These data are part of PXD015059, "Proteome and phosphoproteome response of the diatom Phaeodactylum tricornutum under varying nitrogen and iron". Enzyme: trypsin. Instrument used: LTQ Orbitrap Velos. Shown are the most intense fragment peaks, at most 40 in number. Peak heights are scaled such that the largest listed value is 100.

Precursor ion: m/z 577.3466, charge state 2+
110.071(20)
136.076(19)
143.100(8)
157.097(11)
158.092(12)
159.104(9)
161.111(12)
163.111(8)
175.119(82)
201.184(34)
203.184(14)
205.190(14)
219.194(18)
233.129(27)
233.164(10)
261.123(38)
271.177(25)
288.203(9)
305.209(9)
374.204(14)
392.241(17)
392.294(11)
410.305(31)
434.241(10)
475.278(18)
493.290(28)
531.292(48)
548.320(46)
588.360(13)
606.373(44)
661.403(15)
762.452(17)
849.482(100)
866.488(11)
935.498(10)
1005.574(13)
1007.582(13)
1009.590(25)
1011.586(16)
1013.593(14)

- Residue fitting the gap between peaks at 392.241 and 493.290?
  It works out to 101.049, which fits threonine (T) (residue mass 101.048).

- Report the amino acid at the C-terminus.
  That is arginine (R).

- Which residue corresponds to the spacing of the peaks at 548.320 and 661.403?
  The match is leucine or isoleucine (L/I): gap 113.083, residue mass 113.084.

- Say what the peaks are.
  136.076  Imm-Y
158.092  y1-NH3
175.119  y1
233.129  int. PY-CO
261.123  int. PY
271.177  y2-NH3
288.203  y2
392.241  b1
434.241  y3-NH3
475.278  b2-H2O
493.290  b2
531.292  y4-NH3
548.320  y4
588.360  b3-H2O
606.373  b3
661.403  y5
762.452  y6
866.488  b5

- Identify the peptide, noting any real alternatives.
  1) [iTRAQ8plex]-STLPYIR (prob. 0.98)

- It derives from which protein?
  DNA-directed RNA polymerase subunit beta (PHATRDRAFT_11441, B7FVG3), residues 284 to 290.